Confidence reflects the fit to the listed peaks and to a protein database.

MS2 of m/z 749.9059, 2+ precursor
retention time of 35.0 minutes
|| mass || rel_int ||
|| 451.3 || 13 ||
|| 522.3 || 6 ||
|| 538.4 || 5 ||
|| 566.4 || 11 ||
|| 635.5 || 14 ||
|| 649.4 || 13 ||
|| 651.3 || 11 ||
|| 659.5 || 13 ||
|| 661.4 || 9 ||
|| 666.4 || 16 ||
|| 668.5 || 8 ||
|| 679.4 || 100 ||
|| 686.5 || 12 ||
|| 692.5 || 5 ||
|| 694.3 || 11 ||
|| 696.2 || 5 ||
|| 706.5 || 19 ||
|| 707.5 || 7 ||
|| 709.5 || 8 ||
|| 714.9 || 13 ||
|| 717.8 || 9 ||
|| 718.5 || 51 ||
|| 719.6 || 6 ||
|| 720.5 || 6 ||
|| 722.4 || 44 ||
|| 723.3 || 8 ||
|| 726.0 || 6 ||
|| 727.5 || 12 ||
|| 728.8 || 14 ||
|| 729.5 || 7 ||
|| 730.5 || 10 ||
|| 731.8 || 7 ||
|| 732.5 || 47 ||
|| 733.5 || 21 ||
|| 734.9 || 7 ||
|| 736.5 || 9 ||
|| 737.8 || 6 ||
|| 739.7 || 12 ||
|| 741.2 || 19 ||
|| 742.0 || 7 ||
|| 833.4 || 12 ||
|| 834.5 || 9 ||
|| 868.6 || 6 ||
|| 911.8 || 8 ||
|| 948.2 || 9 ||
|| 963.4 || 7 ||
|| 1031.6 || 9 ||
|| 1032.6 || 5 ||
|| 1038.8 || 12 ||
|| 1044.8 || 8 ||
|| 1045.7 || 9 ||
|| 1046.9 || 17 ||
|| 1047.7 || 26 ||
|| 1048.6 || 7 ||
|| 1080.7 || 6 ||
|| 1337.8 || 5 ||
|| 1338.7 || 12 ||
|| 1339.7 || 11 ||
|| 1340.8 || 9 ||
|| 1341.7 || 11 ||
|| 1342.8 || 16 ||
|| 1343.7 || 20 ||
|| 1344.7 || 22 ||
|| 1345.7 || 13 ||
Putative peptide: (tmtpro)-YYSDTNK(tmtpro) (confidence 90%)
Chemical formula: C55[13C]14H105N11[15N]4O21 | Monoisotopic mass: 1497.7961 Da | Precursor error: +0.8 ppm | Explained intensity: 17% | Cleavages seen: 5 of 6 | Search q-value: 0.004 | Protein: Electron transfer flavoprotein regulatory factor 1 (ETFRF1, Q6IPR1) | Protein's organism: Homo sapiens
Interpreted peaks: 451.3 -> y1; 666.4 -> y3; 868.6 -> y5; 1031.6 -> y6; 718.5 -> b3; 833.4 -> b4; 649.4 -> y3-NH3; 741.2 -> prec-H2O++; 719.6 -> b3 isotope; 1032.6 -> y6 isotope

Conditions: Sample source (organism): Homo sapiens. Conditions of this sample: material: retina (macular punch inferior to fovea); mixed in multiplex: post-mortem interval 12 h and 18 h, 7 donors; fraction: high pH fraction 27% acetonitrile. Digestion: trypsin. MS/MS on Orbitrap Eclipse, fragmentation by CID. Fragment tolerance: 0.5 m/z.